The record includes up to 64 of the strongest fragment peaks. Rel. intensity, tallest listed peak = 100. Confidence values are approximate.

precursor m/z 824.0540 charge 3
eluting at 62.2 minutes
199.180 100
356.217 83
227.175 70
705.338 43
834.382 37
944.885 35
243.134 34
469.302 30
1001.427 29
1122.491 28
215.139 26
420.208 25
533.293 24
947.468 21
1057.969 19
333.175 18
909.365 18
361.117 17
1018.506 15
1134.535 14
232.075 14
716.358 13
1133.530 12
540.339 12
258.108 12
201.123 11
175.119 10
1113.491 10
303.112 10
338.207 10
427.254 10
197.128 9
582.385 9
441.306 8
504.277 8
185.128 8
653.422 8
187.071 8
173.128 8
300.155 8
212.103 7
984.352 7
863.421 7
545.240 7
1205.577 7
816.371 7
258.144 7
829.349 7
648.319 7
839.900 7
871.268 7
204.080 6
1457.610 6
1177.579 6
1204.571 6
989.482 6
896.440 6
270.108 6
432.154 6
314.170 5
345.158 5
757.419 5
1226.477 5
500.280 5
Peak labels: none
Best hit: unknown
Observed mass: 2469.140 Da

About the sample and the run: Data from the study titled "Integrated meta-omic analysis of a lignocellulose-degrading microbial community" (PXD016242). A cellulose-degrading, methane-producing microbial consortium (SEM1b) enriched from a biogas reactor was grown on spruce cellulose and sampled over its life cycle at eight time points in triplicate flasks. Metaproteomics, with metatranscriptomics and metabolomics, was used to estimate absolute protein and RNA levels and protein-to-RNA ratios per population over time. Sample conditions: organism: SEM1b microbial consortium (Ruminiclostridium thermocellum, Coprothermobacter proteolyticus, Methanothermobacter thermautotrophicus and others); material: cells from culture; medium: spruce cellulose medium; time: 18 h. Enzyme used for proteolysis: trypsin. Measured on Q Exactive (HCD).